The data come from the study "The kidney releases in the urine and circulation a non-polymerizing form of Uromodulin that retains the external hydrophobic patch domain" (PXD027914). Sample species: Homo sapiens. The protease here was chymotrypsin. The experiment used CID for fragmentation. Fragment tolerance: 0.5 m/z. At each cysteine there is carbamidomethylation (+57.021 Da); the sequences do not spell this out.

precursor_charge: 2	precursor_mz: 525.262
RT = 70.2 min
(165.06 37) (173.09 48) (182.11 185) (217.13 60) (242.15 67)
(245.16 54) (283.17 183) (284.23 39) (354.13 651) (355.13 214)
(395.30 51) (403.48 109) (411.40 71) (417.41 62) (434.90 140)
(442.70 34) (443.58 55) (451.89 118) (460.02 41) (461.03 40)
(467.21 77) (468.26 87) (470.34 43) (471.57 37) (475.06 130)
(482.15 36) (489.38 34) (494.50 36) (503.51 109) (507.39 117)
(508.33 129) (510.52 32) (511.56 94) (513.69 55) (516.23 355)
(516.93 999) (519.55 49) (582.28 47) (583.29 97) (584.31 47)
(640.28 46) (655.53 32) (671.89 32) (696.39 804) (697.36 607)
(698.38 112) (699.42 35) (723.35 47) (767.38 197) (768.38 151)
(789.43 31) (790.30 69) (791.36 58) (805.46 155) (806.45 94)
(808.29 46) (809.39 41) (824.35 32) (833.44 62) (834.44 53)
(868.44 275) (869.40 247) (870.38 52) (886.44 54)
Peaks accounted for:
696.39  b6
354.13  y3
516.23  parent-H2O++
868.44  b8
355.13  y3 iso1
767.38  b7
182.11  y1
283.17  y2
583.29  b5
468.26  b4
467.21  y4
790.30  y7-H2O
242.15  b2
584.31  b5 iso1
582.28  y5
808.29  y7
Top hit: LQPEDIATY (prob. 99%)
Mods: none
Backbone bonds with an ion: 6 of 8
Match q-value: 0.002
Protein: Immunoglobulin kappa variable 1-33 (IGKV1-33, P01594)
Taxon: Homo sapiens
Measured neutral mass: 1048.509 Da
Cleavage: one end was not made by the enzyme